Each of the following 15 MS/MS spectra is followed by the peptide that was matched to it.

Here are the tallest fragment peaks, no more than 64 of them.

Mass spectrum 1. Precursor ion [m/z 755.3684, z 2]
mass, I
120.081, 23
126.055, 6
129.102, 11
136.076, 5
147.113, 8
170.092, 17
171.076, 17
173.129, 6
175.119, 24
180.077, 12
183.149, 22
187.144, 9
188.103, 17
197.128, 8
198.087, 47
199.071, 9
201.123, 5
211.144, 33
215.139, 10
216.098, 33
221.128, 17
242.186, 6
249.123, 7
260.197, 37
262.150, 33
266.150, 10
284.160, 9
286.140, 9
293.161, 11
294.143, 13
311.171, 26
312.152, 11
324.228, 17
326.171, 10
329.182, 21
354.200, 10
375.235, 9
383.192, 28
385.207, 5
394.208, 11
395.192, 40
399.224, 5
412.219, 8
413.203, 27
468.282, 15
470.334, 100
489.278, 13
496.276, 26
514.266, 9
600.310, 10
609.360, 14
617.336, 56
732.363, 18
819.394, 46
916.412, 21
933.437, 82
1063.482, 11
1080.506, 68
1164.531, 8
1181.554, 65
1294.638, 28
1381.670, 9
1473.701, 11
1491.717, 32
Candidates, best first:
#1 QSLTFNSDQNISR | almost certain
Elemental formula: C62H100N20O24
Peak assignments: y8 933.437; y9 1080.506; y10 1181.554; y5 617.336; b2-18 198.087; y7 819.394; b2 216.098; y2 262.150; y11 1294.638; b4-17 413.203; b3-18 311.171; y1 175.119; F immonium 120.081; b3 329.182; y8-17 916.412; y6 732.363; TF-28 internal 221.128; a2 188.103; y4 489.278; y9-17 1063.482; b3-17 312.152; y5-17 600.310; LT internal 215.139; b2-17 199.071; y3 375.235; y12 1381.670; LT-28 internal 187.144; b4-18 412.219; LT-18 internal 197.128; y10-17 1164.531; TF internal 249.123; SL-28 internal 173.129; SL internal 201.123

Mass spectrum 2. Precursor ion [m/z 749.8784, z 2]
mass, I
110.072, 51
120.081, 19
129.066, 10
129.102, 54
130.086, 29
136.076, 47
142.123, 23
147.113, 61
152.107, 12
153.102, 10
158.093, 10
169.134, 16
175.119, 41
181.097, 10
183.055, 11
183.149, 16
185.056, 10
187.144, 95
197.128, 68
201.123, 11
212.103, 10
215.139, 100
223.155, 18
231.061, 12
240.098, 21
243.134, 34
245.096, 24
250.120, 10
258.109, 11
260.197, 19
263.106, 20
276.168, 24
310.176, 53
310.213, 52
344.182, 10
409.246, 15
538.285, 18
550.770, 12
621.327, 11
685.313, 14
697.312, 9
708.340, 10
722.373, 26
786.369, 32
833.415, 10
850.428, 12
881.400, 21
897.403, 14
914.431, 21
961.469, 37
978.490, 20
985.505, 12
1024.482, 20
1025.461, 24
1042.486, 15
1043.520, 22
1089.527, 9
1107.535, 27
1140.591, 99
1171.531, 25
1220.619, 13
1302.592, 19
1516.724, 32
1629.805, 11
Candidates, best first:
#1 LTLEQQTM(ox)EVYK | almost certain
Elemental formula: C65H107N15O23S
Peak assignments: b2 215.139; a2 187.144; b2-18 197.128; y1 147.113; y1-18 129.102; y2 310.176; b3-18 310.213; Y immonium 136.076; b8 961.469; LE internal 243.134; y6 786.369; y1-17 130.086; y9-64 1107.535; y6-64 722.373; y9 1171.531; y8-17 1025.461; y7 914.431; EQ-18 internal 240.098; y8-18 1024.482; y8-64 978.490; y4 538.285; y3 409.246; y8 1042.486; y7-17 897.403; y10-64 1220.619; y7-64 850.428; EQ internal 258.109; y5-64 621.327; TLE internal 344.182

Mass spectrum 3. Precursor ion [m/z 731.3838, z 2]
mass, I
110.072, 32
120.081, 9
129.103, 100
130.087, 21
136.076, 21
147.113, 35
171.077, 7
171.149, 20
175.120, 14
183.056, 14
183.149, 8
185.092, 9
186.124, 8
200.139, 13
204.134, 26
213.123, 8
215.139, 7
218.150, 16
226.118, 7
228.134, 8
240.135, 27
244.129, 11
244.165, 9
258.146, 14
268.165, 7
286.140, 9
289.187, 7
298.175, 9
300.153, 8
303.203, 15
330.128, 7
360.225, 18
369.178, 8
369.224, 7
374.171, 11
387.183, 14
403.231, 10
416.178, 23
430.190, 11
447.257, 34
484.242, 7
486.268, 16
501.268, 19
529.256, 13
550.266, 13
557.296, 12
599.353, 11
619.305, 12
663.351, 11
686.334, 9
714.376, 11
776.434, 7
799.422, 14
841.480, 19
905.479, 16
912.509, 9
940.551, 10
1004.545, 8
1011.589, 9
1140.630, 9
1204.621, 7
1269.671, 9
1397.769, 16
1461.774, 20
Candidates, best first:
#1 KEEAVEIIM(ox)NAAK | almost certain
Elemental formula: C62H108N16O22S
Peak assignments: y1-18 129.103; y1 147.113; b2-18 240.135; y1-17 130.087; y8-64 841.480; y5-64 486.268; y8 905.479; y2 218.150; b2 258.146; b7 799.422; b3 387.183; y2-18 200.139; y5 550.266; b5 557.296; y6-64 599.353; y6 663.351; y4 403.231; y9-64 940.551; b6 686.334; y12-64 1269.671; y10-64 1011.589; y11-64 1140.630; b8 912.509; y9 1004.545; EAV internal 300.153; b3-18 369.178; y7 776.434; EEA internal 330.128; y3 289.187; y11 1204.621

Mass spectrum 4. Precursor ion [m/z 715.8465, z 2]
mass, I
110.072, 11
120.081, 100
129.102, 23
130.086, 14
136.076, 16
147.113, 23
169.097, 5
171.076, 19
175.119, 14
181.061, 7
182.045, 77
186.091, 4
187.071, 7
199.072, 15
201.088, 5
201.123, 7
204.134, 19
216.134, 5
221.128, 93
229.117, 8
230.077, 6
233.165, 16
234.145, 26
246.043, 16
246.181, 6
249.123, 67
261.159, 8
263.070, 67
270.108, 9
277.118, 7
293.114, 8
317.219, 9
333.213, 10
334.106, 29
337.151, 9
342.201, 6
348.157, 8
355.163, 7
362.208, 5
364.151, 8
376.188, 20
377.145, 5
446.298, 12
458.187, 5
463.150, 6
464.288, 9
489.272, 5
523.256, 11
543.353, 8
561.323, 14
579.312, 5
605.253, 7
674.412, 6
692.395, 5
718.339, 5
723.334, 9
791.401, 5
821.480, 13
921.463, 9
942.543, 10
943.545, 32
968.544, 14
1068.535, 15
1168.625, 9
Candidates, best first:
#1 DM(ox)AEFFIDLVSK | almost certain
Elemental formula: C65H99N13O21S
Peak assignments: F immonium 120.081; b2 263.070; b3 334.106; y2 234.145; y1-18 129.102; y1 147.113; FID internal 376.188; b2-64 199.072; y5 561.323; y1-17 130.086; y8 968.544; y7 821.480; y4 446.298; FFID internal 523.256; y3 333.213; y10 1168.625; b3-64 270.108; AEF internal 348.157; b4 463.150; y6 674.412; IDL internal 342.201; FIDL internal 489.272; y2-18 216.134

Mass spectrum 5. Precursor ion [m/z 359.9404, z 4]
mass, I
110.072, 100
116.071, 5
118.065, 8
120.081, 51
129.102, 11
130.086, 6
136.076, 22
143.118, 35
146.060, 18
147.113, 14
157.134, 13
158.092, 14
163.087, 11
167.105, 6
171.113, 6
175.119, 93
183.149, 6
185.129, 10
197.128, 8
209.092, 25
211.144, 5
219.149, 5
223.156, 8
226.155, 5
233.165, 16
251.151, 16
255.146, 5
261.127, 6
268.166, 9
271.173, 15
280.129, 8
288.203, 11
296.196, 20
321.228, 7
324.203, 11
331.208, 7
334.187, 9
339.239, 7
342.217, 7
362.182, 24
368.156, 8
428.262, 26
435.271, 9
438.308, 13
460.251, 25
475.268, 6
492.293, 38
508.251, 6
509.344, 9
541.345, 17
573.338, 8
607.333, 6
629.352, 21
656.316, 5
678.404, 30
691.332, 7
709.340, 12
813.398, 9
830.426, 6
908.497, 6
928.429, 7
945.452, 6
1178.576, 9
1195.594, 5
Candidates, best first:
#1 QLHLDSNHGFIR | almost certain
Elemental formula: C63H97N21O18
Peak assignments: H immonium 110.072; y1 175.119; F immonium 120.081; b4 492.293; b3-17 362.182; y5 629.352; LH internal 251.151; y1-17 158.092; y2 288.203; y7-17 813.398; y10-17 1178.576; y3 435.271; LH-28 internal 223.156; b8-17 928.429; b4-17 475.268; b8 945.452; y7 830.426; y10 1195.594

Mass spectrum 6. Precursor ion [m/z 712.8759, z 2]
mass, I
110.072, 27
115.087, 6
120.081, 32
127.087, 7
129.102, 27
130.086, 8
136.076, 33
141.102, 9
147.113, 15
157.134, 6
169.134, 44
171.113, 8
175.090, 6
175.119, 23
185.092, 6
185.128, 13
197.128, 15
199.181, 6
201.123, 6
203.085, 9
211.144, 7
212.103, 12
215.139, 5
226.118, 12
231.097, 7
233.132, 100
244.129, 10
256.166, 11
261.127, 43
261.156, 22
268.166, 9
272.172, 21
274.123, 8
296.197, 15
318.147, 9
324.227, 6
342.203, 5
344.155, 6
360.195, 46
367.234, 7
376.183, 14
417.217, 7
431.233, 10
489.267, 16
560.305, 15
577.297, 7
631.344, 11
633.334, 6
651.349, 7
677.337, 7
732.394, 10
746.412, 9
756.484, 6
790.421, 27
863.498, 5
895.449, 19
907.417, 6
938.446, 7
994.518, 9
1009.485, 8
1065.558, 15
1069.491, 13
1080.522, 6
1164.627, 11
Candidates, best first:
#1 M(ox)IVAVYTAALDNK | almost certain
Elemental formula: C63H105N15O20S
Peak assignments: a2 233.132; b3 360.195; b2 261.127; Y immonium 136.076; y1-18 129.102; y2 261.156; y8 895.449; y4 489.267; y10 1065.558; y1 147.113; b3-64 296.197; y5 560.305; b2-64 197.128; y3 376.183; AL internal 185.128; AAL internal 256.166; y6 631.344; y11 1164.627; y2-17 244.129; b4 431.233; y7 732.394; y9 994.518; VA internal 171.113; y1-17 130.086; b4-64 367.234; AL-28 internal 157.134

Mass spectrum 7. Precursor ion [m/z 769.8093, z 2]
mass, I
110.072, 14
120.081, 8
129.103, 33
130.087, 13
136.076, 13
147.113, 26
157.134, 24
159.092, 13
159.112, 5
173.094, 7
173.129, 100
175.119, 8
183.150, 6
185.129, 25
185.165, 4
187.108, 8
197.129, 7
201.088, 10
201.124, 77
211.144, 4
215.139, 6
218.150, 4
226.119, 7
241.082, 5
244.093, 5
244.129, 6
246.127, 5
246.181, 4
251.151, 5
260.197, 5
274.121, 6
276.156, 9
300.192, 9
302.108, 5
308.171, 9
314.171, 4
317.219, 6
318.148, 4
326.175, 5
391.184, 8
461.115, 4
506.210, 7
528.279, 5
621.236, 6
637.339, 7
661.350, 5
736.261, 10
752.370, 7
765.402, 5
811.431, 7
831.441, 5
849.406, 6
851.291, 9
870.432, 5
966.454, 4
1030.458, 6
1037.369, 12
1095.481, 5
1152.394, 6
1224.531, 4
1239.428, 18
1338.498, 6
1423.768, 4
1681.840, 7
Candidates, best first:
#1 SLVSDWDDDDDKE | almost certain
Elemental formula: C63H91N15O30
Peak assignments: a2 173.129; b2 201.124; y10 1239.428; W immonium 159.092; y8 1037.369; y6 736.261; y2 276.156; y7 851.291; b3 300.192; VS internal 187.108; y3 391.184; y4 506.210; y5 621.236; y9 1152.394; DK internal 244.129; y11 1338.498; VS-28 internal 159.112; DDDD internal 461.115

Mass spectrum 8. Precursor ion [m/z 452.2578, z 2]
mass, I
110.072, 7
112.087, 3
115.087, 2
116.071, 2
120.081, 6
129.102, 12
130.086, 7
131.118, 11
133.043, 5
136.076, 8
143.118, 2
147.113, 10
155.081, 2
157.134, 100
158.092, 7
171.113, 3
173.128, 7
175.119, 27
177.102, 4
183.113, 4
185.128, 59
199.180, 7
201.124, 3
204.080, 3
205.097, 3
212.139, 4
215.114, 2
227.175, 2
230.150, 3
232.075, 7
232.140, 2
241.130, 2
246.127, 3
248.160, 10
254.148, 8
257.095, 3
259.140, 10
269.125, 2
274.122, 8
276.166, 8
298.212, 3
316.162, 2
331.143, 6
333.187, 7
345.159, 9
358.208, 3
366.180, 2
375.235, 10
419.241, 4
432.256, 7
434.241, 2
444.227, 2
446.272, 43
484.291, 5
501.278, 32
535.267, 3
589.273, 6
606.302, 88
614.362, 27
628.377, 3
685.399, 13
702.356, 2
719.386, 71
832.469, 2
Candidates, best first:
#1 ALLC(cam)AVTR | almost certain
Elemental formula: C38H70N12O11S
Peak assignments: a2 157.134; y5 606.302; y6 719.386; b2 185.128; y4 446.272; y1 175.119; y3 375.235; y2-17 259.140; LC(cam)A internal 345.159; y2 276.166; LC(cam) internal 274.122; LL-28 internal 199.180; C(cam)A internal 232.075; y1-17 158.092; VT-28 internal 173.128; C(cam)AV internal 331.143; y5-17 589.273; C(cam) immonium 133.043; VT-18 internal 183.113; AV internal 171.113; b3 298.212; R-17 immonium 112.087; VT internal 201.124; LC(cam)-28 internal 246.127; C(cam)A-28 internal 204.080; y3-17 358.208; AV-28 internal 143.118; LL internal 227.175; y6-17 702.356; y7 832.469; LC(cam)AV internal 444.227

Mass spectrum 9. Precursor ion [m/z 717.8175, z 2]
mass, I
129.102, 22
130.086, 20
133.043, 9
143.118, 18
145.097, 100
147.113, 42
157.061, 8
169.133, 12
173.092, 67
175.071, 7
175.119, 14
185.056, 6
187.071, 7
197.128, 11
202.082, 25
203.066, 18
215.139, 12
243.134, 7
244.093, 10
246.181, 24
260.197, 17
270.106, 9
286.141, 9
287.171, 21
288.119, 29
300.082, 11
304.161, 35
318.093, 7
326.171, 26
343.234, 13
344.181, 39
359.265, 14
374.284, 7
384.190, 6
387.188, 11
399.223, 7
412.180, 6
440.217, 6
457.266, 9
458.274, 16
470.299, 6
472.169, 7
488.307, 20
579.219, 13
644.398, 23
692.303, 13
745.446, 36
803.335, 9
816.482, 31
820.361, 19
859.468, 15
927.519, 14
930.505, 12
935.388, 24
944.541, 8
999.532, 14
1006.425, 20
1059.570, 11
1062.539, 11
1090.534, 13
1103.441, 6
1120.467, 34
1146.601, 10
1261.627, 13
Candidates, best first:
#1 SGGINADQLC(cam)DER | almost certain
Elemental formula: C55H91N19O24S
Peak assignments: y2 304.161; y9 1120.467; b3 202.082; y7 935.388; y8 1006.425; y6 820.361; y1 175.119; y4 579.219; y5 692.303; C(cam) immonium 133.043; y6-17 803.335; y9-17 1103.441; b5-17 412.180

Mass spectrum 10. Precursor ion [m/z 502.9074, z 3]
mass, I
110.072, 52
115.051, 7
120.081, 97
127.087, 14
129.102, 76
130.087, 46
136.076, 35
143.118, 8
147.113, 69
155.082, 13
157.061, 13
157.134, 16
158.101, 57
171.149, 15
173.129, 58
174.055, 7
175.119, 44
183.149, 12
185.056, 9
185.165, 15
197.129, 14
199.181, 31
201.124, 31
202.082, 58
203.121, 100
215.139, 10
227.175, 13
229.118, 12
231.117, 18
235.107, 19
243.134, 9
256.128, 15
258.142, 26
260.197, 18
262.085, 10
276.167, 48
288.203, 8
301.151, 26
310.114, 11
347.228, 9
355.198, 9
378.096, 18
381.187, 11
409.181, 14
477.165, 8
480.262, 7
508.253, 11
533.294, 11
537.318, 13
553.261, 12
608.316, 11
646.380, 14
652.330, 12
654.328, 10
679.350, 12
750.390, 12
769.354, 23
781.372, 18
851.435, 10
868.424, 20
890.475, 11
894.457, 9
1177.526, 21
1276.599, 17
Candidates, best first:
#1 MVVGDHVDC(cam)FSIK | almost certain
Elemental formula: C65H103N17O20S2
Peak assignments: a2 203.121; F immonium 120.081; y1-18 129.102; y1 147.113; H immonium 110.072; y1-17 130.087; y6 769.354; y10 1177.526; y7 868.424; y2 260.197; b2 231.117; y11 1276.599; VGDH internal 409.181; GDH internal 310.114; y5 654.328; y3 347.228

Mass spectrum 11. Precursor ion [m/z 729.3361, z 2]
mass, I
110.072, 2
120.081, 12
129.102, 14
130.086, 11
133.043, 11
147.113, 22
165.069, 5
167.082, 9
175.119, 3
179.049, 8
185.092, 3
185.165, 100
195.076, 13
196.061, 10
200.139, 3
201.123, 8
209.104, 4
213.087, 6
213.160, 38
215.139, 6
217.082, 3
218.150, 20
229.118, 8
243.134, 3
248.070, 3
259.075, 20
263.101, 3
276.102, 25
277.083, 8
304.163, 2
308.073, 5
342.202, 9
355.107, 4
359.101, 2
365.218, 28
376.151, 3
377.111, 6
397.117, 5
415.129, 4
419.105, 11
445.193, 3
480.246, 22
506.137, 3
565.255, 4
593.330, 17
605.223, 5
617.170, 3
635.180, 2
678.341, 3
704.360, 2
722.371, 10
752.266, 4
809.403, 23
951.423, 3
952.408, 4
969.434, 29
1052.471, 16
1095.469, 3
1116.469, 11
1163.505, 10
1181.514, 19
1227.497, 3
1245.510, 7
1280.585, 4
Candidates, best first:
#1 IVEM(ox)C(cam)SELDFAK | almost certain
Elemental formula: C62H100N14O22S2; Taxon: Spodoptera frugiperda
Peak assignments: a2 185.165; b2 213.160; y8 969.434; y3 365.218; y7 809.403; y1 147.113; y4 480.246; y2 218.150; EM(ox)-18 internal 259.075; y10-64 1181.514; y5 593.330; y9-64 1052.471; y1-18 129.102; F immonium 120.081; C(cam) immonium 133.043; y9 1116.469; y1-17 130.086; y6 722.371; b3 342.202; VE internal 229.118; y2-17 201.123; EM(ox) internal 277.083; y10 1245.510; EL-28 internal 215.139; C(cam)SE internal 377.111; M(ox)C(cam) internal 308.073; y11-64 1280.585; y8-17 952.408; SELD internal 445.193; EL internal 243.134; y2-18 200.139; DF internal 263.101; SE internal 217.082; C(cam)S internal 248.070; y10-18 1227.497; VEM(ox) internal 376.151; y8-18 951.423; C(cam)SE-18 internal 359.101; y6-18 704.360

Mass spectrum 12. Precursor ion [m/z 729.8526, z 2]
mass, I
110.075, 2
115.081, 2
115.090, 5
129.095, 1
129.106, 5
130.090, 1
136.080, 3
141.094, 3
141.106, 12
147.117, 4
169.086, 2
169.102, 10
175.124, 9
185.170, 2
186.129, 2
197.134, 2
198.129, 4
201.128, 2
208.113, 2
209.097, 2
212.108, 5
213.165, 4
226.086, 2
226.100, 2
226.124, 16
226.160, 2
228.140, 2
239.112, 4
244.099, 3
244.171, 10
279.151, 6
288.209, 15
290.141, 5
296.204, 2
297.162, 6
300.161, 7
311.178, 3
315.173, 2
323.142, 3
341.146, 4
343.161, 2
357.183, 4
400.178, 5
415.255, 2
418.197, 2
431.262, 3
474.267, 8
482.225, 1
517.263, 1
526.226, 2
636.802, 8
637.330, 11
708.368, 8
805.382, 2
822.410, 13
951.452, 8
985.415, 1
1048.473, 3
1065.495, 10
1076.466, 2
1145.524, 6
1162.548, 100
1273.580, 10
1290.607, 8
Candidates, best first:
#1 APQPNENAYGELR | almost certain
Elemental formula: C62H95N19O22
Peak assignments: y10 1162.548; y7 822.410; y5 637.330; y9 1065.495; y11-17 1273.580; y11 1290.607; y4 474.267; y6 708.368; y11-18^2 636.802; y8 951.452; y10-17 1145.524; PNE internal 341.146; y9-17 1048.473; y7-17 805.382; PNENA internal 526.226

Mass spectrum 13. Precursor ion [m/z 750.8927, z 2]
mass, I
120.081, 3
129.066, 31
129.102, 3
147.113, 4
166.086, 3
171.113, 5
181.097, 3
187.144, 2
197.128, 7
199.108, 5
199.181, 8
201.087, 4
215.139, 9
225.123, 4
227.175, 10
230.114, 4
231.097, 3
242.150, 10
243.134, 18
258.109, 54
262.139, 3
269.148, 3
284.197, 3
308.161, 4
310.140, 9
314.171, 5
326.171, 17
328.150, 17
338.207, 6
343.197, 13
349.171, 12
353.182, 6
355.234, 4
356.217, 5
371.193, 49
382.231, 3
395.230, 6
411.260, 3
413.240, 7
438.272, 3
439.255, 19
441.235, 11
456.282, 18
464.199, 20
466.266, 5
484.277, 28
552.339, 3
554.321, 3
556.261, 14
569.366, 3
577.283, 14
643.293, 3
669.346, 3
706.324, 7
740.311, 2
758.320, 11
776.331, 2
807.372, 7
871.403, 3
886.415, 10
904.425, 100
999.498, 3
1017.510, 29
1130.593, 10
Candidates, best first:
#1 GAELLIPTEIDSDK | almost certain
Elemental formula: C65H109N15O25
Peak assignments: y8 904.425; b3 258.109; b4 371.193; b2 129.066; y9 1017.510; b5 484.277; y4 464.199; EL internal 243.134; a5 456.282; PTE internal 328.150; PTEID internal 556.261; y5 577.283; a4 343.197; y3 349.171; IPTE internal 441.235; LL internal 227.175; y8-18 886.415; y10 1130.593; PTE-18 internal 310.140; EL-28 internal 215.139; LL-28 internal 199.181; y6 706.324; y7 807.372; b4-18 353.182; ELL-18 internal 338.207; ELL internal 356.217; PT-28 internal 171.113; AEL internal 314.171; PT internal 199.108; b5-18 466.266; AE internal 201.087; y1 147.113; EL-18 internal 225.123; a3 230.114; y2 262.139; y1-18 129.102; PTEIDS internal 643.293; PT-18 internal 181.097; y9-18 999.498; TE internal 231.097

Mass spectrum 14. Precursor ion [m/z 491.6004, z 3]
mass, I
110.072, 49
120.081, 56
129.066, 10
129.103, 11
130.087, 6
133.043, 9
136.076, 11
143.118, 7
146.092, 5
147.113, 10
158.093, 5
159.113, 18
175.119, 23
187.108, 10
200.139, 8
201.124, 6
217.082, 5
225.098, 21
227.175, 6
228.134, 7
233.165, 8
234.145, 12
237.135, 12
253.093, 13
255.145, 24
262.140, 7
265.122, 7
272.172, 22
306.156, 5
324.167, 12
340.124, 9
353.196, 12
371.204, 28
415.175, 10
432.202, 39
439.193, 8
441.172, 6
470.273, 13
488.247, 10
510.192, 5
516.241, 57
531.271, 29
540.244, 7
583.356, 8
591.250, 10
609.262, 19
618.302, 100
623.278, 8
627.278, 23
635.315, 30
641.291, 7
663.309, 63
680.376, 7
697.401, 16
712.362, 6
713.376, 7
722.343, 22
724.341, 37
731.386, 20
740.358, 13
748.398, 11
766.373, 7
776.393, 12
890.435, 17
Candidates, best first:
#1 TREEFLNLVHSK | almost certain
Elemental formula: C65H105N19O20
Peak assignments: b5 663.309; b4 516.241; F immonium 120.081; H immonium 110.072; a5 635.315; y3 371.204; b7 890.435; y6 697.401; y4 470.273; y2 234.145; b6 776.393; y3-18 353.196; VHS internal 324.167; a6 748.398; y1-18 129.103; y1 147.113; a4 488.247; y5 583.356; y6-17 680.376; y1-17 130.087; VHS-18 internal 306.156

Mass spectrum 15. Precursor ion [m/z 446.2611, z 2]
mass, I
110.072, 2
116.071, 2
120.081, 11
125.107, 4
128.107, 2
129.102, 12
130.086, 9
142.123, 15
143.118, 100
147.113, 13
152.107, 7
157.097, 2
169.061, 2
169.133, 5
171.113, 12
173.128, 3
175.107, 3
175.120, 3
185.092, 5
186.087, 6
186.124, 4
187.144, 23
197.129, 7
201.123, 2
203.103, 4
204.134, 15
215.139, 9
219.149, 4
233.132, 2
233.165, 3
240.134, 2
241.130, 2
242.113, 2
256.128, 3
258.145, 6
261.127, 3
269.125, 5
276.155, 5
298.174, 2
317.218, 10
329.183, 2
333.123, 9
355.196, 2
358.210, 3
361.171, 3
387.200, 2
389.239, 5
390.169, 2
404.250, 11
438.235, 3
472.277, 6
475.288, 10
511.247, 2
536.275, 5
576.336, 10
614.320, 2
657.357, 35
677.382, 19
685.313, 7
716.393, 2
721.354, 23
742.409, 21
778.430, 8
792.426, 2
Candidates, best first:
#1 LTTTASLGK | almost certain
Elemental formula: C38H70N10O14; Taxon: Spodoptera frugiperda
Peak assignments: a2 187.144; y7 677.382; y2 204.134; y1 147.113; y1-18 129.102; y4 404.250; y5 475.288; y6 576.336; y3 317.218; y1-17 130.086; b2 215.139; y8 778.430; b2-18 197.129; SLG internal 258.145; y2-18 186.124; TTAS internal 361.171; SLG-18 internal 240.134; b3-18 298.174; ASLG internal 329.183

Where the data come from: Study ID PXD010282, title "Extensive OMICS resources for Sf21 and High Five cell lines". The study's record names Spodoptera frugiperda and Trichoplusia ni. Cell pellets lysed by sonication in RapiGest, reduced/alkylated, TCA precipitated, LysC/trypsin digested, HLB desalted, offline high-pH RP fractionation into 10 pooled fractions; nanoLC-MS/MS DDA HCD on Orbitrap Fusion Lumos. Digestion enzyme: trypsin. Multiply charged fragments may be listed at their singly charged m/z, since the data were charge-deconvoluted.